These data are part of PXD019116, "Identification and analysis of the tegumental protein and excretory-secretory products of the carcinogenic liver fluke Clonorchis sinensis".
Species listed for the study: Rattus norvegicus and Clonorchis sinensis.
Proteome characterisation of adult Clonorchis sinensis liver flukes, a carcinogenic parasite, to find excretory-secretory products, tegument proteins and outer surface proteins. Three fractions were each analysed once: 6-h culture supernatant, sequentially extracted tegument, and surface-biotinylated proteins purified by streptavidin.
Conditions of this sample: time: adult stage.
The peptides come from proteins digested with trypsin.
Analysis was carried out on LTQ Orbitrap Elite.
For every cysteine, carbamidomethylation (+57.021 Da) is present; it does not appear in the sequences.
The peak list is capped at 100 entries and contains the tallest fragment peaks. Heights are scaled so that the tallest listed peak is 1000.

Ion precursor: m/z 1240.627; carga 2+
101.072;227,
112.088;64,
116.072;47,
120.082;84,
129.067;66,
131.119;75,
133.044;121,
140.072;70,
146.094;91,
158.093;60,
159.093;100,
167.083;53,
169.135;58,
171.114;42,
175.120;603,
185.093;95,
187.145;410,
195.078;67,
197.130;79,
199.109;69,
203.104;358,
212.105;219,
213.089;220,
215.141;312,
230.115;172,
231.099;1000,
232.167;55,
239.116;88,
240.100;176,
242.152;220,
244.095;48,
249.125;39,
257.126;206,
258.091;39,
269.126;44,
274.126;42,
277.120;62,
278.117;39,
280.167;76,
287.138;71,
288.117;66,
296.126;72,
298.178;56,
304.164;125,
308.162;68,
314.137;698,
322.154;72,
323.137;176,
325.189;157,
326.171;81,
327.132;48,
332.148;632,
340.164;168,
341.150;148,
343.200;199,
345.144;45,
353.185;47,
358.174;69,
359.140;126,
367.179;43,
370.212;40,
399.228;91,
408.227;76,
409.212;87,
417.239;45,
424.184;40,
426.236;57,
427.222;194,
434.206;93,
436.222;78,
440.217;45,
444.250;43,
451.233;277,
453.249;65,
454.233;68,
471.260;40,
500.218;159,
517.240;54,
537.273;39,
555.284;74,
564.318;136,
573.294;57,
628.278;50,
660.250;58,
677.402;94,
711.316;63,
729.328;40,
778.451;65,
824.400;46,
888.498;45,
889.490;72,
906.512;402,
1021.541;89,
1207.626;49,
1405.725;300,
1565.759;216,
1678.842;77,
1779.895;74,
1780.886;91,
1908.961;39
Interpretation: TETLQQTICPTWDQTLIFER
ID confidence: 0.99
Not ruled out: -
Modified residues: only the fixed ones; Monoisotopic mass: 2479.2053 Da; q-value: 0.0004; Neutral mass: 2479.239 Da; Residues whose order the peaks leave open: T1-E2, L4-Q5, P10-T11
Annotated peaks: 231.099 b2 | 314.137 b3-H2O | 332.148 b3 | 175.120 y1 | 187.145 int. TL-CO | 906.512 y7 | 203.104 a2 | 215.141 int. TL | 1405.725 y11 | 451.233 y3 | 101.072 imm Q | 242.152 int. LQ | 213.089 b2-H2O | 212.105 int. QT-H2O | 1565.759 y12 | 257.126 int. QQ | 343.200 int. TLQ | 427.222 b4-H2O | 230.115 int. QT | 340.164 int. QQT-H2O | 500.218 int. PTWD | 325.189 int. TLQ-H2O | 564.318 y4 | 359.140 int. CPT | 304.164 y2 | 133.044 imm C(cam) | 159.093 imm W | 677.402 y5 | 434.206 y3-NH3 | 1780.886 y14 M+1 | 1021.541 y8 | 120.082 imm F | 197.130 int. TL-H2O | 1678.842 y13 | 555.284 b5-H2O | 1779.895 y14 | 889.490 y7-NH3 | 287.138 y2-NH3 | 358.174 int. QQT | 199.109 int. PT | 778.451 y6 | 112.088 imm R-NH3 | 277.120 int. FE | 158.093 y1-NH3 | 573.294 b5 | 628.278 int. PTWDQ | 1207.626 y9 | 327.132 int. DQT-H2O | 244.095 int. DQ | 345.144 int. DQT | 888.498 y7-H2O | 171.114 int. PT-CO | 274.126 int. IC | 370.212 int. LQQ | 471.260 int. TLQQ | 729.328 int. PTWDQT | 249.125 int. FE-CO | 258.091 int. CP